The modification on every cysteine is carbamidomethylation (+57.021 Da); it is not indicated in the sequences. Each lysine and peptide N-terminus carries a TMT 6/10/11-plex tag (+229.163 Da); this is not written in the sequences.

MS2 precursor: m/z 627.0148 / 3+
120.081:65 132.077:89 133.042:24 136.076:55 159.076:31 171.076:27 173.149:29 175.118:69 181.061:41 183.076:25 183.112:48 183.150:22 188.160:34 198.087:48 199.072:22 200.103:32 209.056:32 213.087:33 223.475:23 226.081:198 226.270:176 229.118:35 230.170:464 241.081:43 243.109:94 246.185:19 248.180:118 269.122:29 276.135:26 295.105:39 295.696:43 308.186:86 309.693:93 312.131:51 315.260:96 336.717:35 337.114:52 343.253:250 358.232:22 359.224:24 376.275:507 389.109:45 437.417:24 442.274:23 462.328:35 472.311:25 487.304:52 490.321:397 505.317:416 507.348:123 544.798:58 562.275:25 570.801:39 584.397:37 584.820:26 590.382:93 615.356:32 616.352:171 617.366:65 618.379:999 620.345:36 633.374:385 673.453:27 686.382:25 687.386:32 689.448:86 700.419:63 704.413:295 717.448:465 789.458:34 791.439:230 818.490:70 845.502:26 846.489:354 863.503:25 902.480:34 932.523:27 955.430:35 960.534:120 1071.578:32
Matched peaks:
y1+ +K	376.275
y2+ +E	505.317
y3+ +Q	633.374
y4+ +A	704.413
y5+ +S	791.439
b1+ +L	343.253
b2+ +F	490.321
b3+ +Q	618.379
b4+ +V	717.448
b5+ +E	846.489
b6+ +N	960.534
y2-H2O+	487.304
y3-NH3+	616.352
y3-H2O++	308.186
y4-NH3+	687.386
y6-NH3+	902.480
b2-H2O+	472.311
b4-NH3+	700.419
a1+	315.260
a2+	462.328
a3+	590.382
a4+	689.448
a5+	818.490
int SA	159.076
int AQ	200.103
int VE	229.118
int NQ	243.109
int FQ	276.135
imm. F	120.081
intact tag	230.170
Likeliest peptide: LFQVENQSAQEK
Est. probability: 0.99
Modified residues: only the fixed ones
Chemical formula: C77[13C]8H137N19[15N]2O26
Intensity explained: 72%
Backbone bonds with an ion: 11 of 11
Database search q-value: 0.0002
Protein match: Microtubule-actin cross-linking factor 1, isoforms 1/2/3/4/5 (MACF1, Q9UPN3)
Residues: 2819-2830
Measured neutral mass: 1878.023 Da

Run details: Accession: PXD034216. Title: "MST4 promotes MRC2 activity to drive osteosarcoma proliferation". The specimen is from Homo sapiens. Experimental condition: strain: SaOS-2; material: osteosarcoma cells; tmt mix: MST4 overexpression and empty vector control, three replicates each. The protease used was trypsin. MS instrument: Orbitrap Fusion | fragmentation: HCD.